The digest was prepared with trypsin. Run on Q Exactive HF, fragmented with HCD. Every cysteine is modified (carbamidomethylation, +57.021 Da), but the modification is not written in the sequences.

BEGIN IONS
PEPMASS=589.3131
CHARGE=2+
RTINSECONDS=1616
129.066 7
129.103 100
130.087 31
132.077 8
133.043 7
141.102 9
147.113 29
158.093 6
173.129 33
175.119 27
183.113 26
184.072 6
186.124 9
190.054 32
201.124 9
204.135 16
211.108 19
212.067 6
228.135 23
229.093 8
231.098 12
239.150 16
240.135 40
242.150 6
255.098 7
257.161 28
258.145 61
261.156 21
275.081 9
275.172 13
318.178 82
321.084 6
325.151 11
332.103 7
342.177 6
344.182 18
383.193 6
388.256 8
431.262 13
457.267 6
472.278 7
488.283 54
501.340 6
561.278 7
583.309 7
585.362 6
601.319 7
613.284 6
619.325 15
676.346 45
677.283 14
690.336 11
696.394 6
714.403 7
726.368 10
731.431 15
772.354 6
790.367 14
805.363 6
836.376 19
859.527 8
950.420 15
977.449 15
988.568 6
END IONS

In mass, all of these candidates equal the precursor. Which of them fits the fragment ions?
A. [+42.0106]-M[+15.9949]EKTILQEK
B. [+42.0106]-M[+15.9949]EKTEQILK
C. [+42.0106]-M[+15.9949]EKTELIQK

The answer is C, [+42.0106]-M[+15.9949]EKTELIQK. Totals of matched b and y ions: 5 for A, 7 for B and 10 for C.

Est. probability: 0.99
Annotation: y1 (147.113), y2 (275.172), y3 (388.256), y4 (501.340), y6 (731.431), y7 (859.527), y8 (988.568), b1 (190.054), b5 (677.283), b6 (790.367), y1-H2O (129.103), y1-NH3 (130.087), y2-H2O (257.161), y2-NH3 (258.145), y6-NH3 (714.403), b2-CH4SO (255.098), b3-CH4SO (383.193), b5-CH4SO (613.284), b6-CH4SO (726.368), b6-H2O (772.354), internal TEL (344.182), internal TELI (457.267), internal KTEL (472.278)
Probable second peptide in the scan: LNNCGMGIGGGK, 2+, precursor 589.28. Ions: y2 (204.135), b2 (228.135), y3 (261.156), y4 (318.178), b3 (342.177), y5 (431.262), y6 (488.283), y7 (619.325), y8 (676.346), y9 (836.376), y10 (950.420)